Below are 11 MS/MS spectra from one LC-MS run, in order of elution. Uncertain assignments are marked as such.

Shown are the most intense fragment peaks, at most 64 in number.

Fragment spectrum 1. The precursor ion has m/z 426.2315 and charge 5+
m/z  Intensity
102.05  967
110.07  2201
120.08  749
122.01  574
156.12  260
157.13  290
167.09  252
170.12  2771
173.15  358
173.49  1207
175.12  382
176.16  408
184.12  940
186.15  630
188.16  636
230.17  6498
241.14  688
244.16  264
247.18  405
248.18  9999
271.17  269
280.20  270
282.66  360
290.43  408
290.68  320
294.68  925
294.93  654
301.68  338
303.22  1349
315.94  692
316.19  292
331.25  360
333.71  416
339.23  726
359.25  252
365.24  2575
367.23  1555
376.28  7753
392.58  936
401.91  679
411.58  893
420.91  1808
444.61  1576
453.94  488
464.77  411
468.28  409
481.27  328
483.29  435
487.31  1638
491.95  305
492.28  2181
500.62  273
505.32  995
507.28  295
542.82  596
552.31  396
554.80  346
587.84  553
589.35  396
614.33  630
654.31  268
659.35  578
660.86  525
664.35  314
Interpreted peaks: no assignments
Top candidate: not identified
Precursor neutral mass: 2126.121 Da

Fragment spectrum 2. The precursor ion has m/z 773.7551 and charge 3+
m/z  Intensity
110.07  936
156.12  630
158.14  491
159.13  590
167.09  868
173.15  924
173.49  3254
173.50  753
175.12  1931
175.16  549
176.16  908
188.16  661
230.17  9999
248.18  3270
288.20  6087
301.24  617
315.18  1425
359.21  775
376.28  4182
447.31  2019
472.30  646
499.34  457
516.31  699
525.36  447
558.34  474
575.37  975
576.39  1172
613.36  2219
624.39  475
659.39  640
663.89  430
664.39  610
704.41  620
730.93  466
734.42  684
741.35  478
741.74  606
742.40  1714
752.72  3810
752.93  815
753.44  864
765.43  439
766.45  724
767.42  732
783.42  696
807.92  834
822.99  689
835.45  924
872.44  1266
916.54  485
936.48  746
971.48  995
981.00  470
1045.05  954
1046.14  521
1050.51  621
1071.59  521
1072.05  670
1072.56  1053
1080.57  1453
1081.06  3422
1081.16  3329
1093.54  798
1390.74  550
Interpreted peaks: no assignments
Top candidate: unassigned
Precursor neutral mass: 2318.243 Da

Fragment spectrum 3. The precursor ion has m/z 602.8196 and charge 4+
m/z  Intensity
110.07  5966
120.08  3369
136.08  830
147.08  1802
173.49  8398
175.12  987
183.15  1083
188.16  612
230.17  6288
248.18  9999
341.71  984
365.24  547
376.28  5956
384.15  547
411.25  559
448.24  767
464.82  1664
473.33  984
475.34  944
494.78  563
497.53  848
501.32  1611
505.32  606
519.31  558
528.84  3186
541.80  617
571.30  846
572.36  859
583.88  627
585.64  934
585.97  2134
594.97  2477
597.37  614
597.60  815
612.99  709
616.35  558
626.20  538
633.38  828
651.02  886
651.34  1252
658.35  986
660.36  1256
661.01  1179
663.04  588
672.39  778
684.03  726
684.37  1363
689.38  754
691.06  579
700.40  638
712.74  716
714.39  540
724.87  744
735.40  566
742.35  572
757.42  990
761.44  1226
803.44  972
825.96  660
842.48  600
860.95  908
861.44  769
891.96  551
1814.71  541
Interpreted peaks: no assignments
Top candidate: unassigned
Precursor neutral mass: 2407.249 Da

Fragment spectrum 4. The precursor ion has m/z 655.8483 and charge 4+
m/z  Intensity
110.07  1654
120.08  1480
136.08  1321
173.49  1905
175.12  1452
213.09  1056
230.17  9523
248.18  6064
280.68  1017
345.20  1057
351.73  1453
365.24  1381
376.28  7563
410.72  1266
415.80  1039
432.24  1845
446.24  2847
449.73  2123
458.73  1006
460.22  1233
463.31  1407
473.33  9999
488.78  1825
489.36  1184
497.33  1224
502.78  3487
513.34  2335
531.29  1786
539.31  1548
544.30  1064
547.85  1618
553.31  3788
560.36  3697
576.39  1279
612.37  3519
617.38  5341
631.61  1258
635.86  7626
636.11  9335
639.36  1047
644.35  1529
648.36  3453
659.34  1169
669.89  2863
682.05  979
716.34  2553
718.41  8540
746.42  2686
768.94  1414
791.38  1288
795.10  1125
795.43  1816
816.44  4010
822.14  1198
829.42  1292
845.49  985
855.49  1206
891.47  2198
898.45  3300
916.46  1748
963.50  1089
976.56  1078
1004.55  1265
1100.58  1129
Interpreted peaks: no assignments
Top candidate: none found
Precursor neutral mass: 2619.364 Da

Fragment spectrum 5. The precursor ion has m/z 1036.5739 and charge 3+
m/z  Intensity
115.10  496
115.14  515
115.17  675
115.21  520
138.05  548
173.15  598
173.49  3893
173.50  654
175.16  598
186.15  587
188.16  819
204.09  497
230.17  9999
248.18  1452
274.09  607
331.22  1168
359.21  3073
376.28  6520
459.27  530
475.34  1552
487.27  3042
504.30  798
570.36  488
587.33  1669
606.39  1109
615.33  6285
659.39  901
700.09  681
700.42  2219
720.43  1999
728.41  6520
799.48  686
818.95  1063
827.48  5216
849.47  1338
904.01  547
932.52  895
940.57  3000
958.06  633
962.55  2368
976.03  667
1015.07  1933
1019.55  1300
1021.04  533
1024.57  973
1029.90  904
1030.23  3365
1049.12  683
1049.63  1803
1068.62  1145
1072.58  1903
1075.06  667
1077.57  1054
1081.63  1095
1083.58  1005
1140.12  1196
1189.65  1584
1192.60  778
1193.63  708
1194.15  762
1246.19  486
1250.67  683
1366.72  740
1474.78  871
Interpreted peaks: no assignments
Top candidate: unidentified
Precursor neutral mass: 3106.700 Da
Several fragments fit a peptide of similar m/z: (tmt)-EQQIVIQSSGGLSK(tmt)DDIENMVK(tmt) (3+), giving y(1) 376.28, y(2) 475.34, b(2) 487.27, y(3) 606.39, b(3) 615.33, y(4) 720.43, b(4) 728.41, b(5) 827.48, y(5) 849.47, b(6) 940.57, y(6) 962.55, b(7) 1068.62, y(7) 1077.57

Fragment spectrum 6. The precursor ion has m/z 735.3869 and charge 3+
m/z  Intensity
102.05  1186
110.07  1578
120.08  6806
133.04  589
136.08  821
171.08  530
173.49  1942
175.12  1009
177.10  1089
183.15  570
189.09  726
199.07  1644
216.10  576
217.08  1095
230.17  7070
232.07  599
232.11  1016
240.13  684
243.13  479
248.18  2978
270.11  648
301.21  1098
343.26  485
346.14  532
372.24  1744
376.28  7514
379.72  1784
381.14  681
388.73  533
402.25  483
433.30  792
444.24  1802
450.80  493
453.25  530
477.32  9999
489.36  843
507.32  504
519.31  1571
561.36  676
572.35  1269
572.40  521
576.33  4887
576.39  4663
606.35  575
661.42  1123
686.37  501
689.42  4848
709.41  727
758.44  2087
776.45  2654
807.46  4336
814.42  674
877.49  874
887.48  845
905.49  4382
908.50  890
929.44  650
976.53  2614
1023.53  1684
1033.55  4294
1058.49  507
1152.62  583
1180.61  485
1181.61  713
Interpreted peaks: no assignments
Top candidate: unassigned
Precursor neutral mass: 2203.139 Da
Several fragments fit a peptide of similar m/z: (tmt)-AAFGLSEAGFNTAC(cam)VTK(tmt) (3+), giving b(2) 372.24, y(1) 376.28, y(2) 477.32, b(3) 519.31, b(4) 576.33, y(3) 576.39, b(5) 689.42, b(6) 776.45, y(5) 807.46, b(7) 905.49, y(6) 908.50, b(8) 976.53, b(9) 1033.55, b(10) 1180.61

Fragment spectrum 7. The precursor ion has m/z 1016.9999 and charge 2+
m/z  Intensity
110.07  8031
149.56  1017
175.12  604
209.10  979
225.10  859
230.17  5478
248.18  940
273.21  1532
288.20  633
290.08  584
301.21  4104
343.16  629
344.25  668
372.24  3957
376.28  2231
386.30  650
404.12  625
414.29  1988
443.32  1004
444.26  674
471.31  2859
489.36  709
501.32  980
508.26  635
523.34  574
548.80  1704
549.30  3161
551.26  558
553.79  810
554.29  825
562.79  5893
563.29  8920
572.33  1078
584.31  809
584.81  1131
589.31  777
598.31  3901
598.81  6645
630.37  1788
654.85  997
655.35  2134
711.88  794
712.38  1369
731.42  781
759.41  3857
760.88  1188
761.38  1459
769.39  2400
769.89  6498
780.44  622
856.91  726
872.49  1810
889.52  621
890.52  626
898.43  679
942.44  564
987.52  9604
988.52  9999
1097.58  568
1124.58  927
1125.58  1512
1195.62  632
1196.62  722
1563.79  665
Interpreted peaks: no assignments
Top candidate: no peptide assigned
Precursor neutral mass: 2031.985 Da

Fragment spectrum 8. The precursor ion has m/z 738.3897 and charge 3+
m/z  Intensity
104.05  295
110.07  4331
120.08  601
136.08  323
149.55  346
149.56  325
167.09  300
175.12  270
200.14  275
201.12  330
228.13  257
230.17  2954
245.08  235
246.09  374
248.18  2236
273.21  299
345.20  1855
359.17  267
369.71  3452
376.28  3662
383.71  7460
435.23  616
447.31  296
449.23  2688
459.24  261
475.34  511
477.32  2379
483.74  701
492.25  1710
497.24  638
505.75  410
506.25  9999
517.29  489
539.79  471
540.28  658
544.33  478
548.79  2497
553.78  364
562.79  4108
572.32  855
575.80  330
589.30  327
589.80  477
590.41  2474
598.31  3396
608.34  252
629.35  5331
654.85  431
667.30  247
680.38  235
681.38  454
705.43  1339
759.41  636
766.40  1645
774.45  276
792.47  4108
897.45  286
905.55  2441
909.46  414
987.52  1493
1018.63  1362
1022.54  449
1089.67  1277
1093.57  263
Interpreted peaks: no assignments
Top candidate: no confident match
Precursor neutral mass: 2212.147 Da

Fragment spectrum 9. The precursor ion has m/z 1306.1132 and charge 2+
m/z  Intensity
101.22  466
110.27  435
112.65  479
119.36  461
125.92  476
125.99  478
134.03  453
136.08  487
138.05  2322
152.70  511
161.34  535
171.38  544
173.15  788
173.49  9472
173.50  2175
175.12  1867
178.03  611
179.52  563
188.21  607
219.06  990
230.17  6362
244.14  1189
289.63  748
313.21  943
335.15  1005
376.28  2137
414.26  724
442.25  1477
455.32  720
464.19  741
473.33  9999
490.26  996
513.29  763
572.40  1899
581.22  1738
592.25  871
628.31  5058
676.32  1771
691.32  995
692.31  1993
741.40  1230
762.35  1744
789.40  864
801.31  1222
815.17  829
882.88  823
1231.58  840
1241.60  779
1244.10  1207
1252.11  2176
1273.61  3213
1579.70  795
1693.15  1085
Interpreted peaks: no assignments
Top candidate: none found
Precursor neutral mass: 2610.212 Da

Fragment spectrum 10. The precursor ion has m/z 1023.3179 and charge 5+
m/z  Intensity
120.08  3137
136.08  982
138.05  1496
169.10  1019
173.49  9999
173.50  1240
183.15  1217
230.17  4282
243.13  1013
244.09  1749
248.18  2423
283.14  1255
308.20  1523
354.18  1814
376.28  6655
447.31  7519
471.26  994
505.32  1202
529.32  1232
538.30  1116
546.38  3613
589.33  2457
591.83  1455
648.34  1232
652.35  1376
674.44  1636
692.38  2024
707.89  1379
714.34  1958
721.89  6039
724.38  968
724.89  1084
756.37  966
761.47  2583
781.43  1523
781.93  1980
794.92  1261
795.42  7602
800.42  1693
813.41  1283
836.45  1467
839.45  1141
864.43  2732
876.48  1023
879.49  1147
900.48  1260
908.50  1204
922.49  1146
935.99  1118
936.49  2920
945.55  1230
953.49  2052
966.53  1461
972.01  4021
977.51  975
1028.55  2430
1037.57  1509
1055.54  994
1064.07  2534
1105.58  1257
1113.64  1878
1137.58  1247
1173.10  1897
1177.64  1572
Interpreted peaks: no assignments
Top candidate: unidentified
Precursor neutral mass: 5111.553 Da

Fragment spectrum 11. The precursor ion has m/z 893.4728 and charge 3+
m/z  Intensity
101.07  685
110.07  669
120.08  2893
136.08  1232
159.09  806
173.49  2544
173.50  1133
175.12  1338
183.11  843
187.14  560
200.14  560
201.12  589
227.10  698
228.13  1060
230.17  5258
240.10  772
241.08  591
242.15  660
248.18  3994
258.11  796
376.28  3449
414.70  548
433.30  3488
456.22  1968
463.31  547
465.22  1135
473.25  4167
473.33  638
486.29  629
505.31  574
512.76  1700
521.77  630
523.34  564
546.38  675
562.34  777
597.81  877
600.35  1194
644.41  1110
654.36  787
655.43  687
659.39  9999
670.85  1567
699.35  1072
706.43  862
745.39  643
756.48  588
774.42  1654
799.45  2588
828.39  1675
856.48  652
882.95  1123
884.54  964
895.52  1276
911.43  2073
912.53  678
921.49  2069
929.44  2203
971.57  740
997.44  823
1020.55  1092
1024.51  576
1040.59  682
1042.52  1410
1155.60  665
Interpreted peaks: no assignments
Top candidate: no reliable match
Precursor neutral mass: 2677.397 Da

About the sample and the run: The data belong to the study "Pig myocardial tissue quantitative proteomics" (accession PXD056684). Biological source: Sus scrofa domesticus. Protease: trypsin. MS2 spectra: HCD, acquired on Orbitrap Fusion.